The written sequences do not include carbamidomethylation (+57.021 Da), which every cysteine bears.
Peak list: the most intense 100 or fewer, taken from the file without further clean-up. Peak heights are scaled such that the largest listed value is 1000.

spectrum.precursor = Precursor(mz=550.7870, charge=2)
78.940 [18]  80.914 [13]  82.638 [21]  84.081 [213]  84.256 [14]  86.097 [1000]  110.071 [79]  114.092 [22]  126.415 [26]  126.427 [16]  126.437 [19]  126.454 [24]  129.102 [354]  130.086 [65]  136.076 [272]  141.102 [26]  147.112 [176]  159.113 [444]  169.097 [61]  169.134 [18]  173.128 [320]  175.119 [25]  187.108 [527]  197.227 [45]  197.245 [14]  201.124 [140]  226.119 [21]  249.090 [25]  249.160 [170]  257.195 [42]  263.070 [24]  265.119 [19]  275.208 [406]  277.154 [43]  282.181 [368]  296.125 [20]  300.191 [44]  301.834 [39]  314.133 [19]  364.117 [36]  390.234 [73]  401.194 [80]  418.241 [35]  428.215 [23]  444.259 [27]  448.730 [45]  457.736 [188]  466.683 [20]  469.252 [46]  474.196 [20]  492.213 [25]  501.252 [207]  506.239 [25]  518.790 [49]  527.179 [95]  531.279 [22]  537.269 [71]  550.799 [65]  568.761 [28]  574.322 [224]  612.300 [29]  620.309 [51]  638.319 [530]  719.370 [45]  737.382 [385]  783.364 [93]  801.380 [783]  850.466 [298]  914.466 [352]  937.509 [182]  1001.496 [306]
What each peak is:
- 84.081: immonium K-NH3
- 86.097: immonium L/I
- 129.102: y1-H2O
- 130.086: y1-NH3
- 136.076: immonium Y
- 147.112: y1
- 159.113: a2
- 169.097: b2-H2O
- 173.128: internal SL-CO
- 187.108: b2
- 201.124: internal SL
- 249.090: internal TM(+15.99)
- 249.160: internal LY-CO
- 257.195: y2-H2O
- 263.070: internal M(+15.99)D
- 265.119: internal YT
- 275.208: y2
- 277.154: internal LY
- 282.181: b3-H2O
- 300.191: b3
- 364.117: internal TM(+15.99)D
- 390.234: y3
- 401.194: y6++
- 448.730: y7-H2O++
- 457.736: y7++
- 469.252: y8-CH4SO++
- 492.213: internal TM(+15.99)DK
- 501.252: y8++
- 518.790: parent-CH4SO++
- 527.179: internal YTM(+15.99)D
- 537.269: y4
- 574.322: y5-CH4SO
- 620.309: y5-H2O
- 638.319: y5
- 737.382: y6-CH4SO
- 783.364: y6-H2O
- 801.380: y6
- 850.466: y7-CH4SO
- 914.466: y7
- 1001.496: y8
ID: VSLYTM(+15.99)DKK [0.99]
Bond coverage: 8 of 8
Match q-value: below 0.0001
Taxon: Sordaria macrospora
Residues whose order the peaks leave open: none

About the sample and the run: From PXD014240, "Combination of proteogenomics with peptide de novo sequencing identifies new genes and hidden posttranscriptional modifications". The sample was taken from Sordaria macrospora. Recorded for this sample: strain: R19027 (wild type); genotype: wild type; genome: PRJNA391581; material: mycelium; time: 7 days; medium: BMM liquid medium; method: trypsin digestion, pH 8. For digestion, trypsin was used.